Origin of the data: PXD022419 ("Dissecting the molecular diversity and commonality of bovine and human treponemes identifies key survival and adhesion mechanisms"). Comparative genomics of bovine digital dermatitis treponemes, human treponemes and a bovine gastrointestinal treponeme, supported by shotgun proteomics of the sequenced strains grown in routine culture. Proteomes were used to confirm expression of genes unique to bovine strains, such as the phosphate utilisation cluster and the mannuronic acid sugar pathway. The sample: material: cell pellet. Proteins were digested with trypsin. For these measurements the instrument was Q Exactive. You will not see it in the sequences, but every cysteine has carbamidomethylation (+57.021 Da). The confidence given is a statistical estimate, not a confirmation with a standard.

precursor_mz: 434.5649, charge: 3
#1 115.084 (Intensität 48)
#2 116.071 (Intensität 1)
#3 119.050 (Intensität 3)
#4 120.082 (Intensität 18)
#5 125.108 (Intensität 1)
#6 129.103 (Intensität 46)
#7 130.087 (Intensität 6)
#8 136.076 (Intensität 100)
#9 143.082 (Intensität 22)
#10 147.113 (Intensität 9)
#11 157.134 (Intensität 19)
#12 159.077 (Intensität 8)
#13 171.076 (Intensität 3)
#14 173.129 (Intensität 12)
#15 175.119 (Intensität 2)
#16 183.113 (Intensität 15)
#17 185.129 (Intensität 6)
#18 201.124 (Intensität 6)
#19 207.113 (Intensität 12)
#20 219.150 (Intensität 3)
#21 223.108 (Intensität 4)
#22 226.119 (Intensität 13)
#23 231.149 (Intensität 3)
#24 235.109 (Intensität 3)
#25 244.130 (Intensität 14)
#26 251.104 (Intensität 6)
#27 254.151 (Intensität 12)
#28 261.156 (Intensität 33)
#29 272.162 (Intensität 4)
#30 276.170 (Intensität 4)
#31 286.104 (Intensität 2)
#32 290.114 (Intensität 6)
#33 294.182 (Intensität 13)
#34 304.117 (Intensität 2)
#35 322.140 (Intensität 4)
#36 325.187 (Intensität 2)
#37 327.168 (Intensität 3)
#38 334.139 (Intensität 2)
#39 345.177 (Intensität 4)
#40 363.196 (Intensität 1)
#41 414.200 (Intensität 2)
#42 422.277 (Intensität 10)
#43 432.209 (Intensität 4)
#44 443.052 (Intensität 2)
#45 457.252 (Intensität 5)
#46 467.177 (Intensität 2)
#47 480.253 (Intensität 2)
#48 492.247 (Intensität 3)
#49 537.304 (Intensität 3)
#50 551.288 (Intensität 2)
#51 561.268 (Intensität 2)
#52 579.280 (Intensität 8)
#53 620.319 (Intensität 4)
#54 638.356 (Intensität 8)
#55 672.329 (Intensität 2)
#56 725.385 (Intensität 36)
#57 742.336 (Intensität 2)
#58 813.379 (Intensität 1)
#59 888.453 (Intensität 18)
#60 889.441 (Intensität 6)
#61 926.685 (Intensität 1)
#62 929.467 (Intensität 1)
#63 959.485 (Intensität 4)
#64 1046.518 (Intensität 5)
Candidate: AALSAYSTDKFK [very strong]
Modified residues: none
Calculated monoisotopic mass: 1300.6663 Da
Share of listed intensity explained: 74%
Bond coverage: 10 of 11
Source protein: Transcription elongation factor GreA (greA, A0A0B7GV08)
Position in protein: 21-32
Precursor neutral mass: 1300.673 Da
Interpreted peaks:
  120.08 imm(F)
  129.10 y1-H2O
  130.09 y1-NH3
  136.08 imm(Y)
  143.08 b2
  147.11 y1
  157.13 internal-AL-CO
  159.08 internal-SA
  173.13 internal-LS-CO
  183.11 internal-LS-H2O
  185.13 internal-AL
  201.12 internal-LS
  207.11 internal-AY-CO
  223.11 internal-YS-CO
  235.11 internal-AY
  244.13 internal-DK
  251.10 internal-YS
  254.15 internal-ALS-H2O
  272.16 internal-ALS
  276.17 y2-H2O
  286.10 internal-STD-H2O
  294.18 y2
  304.12 internal-STD
  322.14 internal-SAY
  325.19 b4-H2O
  327.17 internal-TDK-H2O
  345.18 internal-TDK
  363.20 y6²⁺
  422.28 y3
  432.21 internal-STDK
  467.18 internal-YSTD
  492.25 internal-TDKF
  537.30 y4
  638.36 y5
  725.39 y6
  888.45 y7
  959.49 y8
  1046.52 y9